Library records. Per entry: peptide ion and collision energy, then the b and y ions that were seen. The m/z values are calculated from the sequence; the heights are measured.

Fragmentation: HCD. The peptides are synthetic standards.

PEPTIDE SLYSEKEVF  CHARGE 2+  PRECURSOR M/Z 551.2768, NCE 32
166.086	100	y_1+
201.123	81	b_2+
265.155	10	y_2+
354.682	4	b_6++
364.187	41	b_3+
394.197	2	y_3+
451.219	7	b_4+
522.292	25	y_4+
580.261	5	b_5+
651.335	16	y_5+
708.356	24	b_6+
738.367	49	y_6+
837.399	53	b_7+
901.430	49	y_7+
936.467	17	b_8+

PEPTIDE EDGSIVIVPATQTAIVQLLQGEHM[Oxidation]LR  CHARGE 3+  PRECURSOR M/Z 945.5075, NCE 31
175.119	10	y_1+
245.077	4	b_2+
288.203	6	y_2+
302.098	8	b_3+
389.130	19	b_4+
435.238	9	y_3+
500.256	1	y_8++
502.214	16	b_5+
572.297	13	y_4+
601.283	22	b_6+
701.340	2	y_5+
714.367	8	b_7+
758.361	28	y_6+
762.422	2	y_13++
812.946	2	y_14++
813.435	2	b_8+
886.420	19	y_7+
910.488	10	b_9+
927.499	7	y_16++
999.504	27	y_8+
1011.544	100	y_18++
1061.078	24	y_19++
1112.588	20	y_9+
1117.620	11	y_20++
1167.154	9	y_21++
1240.647	33	y_10+
1339.715	37	y_11+
1452.799	17	y_12+
1523.836	13	y_13+
1624.884	8	y_14+
1752.943	2	y_15+

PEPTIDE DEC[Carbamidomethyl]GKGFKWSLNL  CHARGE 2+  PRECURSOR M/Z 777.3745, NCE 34
132.102	16	y_1+
245.077	100	b_2+
246.145	85	y_2+
359.229	11	y_3+
405.107	54	b_3+
446.261	8	y_4+
461.708	3	b_8++
462.129	18	b_4+
546.814	3	y_9++
554.748	12	b_9++
590.224	7	b_5+
598.264	26	b_10++
647.245	32	b_6+
654.806	18	b_11++
655.340	23	y_11++
711.827	17	b_12++
719.861	7	y_12++
760.435	20	y_6+
794.314	46	b_7+
907.504	6	y_7+
922.409	25	b_8+
964.525	22	y_8+
1092.620	7	y_9+
1108.488	15	b_9+
1149.641	15	y_10+
1195.520	14	b_10+
1308.604	9	b_11+

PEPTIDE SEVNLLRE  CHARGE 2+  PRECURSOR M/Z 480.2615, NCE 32
148.060	1	y_1+
217.082	78	b_2+
304.162	14	y_2+
316.150	6	b_3+
417.246	27	y_3+
430.193	2	b_4+
530.330	28	y_4+
543.277	2	b_5+
644.373	96	y_5+
656.361	2	b_6+
743.441	100	y_6+
872.484	3	y_7+

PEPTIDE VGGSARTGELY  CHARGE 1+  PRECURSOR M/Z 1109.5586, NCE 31
372.188	12	b_5+
528.289	57	b_6+
629.337	14	b_7+
686.358	7	b_8+
738.378	10	y_6+
809.415	12	y_7+
815.401	100	b_9+
896.447	6	y_8+
928.485	44	b_10+
953.469	11	y_9+

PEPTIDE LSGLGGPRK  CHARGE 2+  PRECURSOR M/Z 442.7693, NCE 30
147.113	4	y_1+
201.123	25	b_2+
257.658	6	y_5++
258.145	16	b_3+
314.200	10	y_6++
342.711	34	y_7++
371.229	2	b_4+
386.227	70	y_8++
400.267	6	y_3+
457.288	15	y_4+
514.310	100	y_5+
627.394	16	y_6+
684.415	80	y_7+
738.426	2	b_8+
771.447	73	y_8+

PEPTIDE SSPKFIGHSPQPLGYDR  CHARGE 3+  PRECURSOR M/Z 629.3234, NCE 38
175.071	5	b_2+
175.119	25	y_1+
290.146	3	y_2+
360.687	6	y_6++
427.730	4	b_8++
453.209	3	y_3+
471.246	3	b_9++
510.231	19	y_4+
547.287	3	b_5+
623.315	14	y_5+
717.393	4	b_7+
720.367	100	y_6+
743.875	3	y_13++
798.912	2	b_15++
848.426	5	y_7+
854.452	1	b_8+
941.484	2	b_9+
945.479	43	y_8+
1032.511	12	y_9+
1169.570	2	y_10+
1226.591	5	y_11+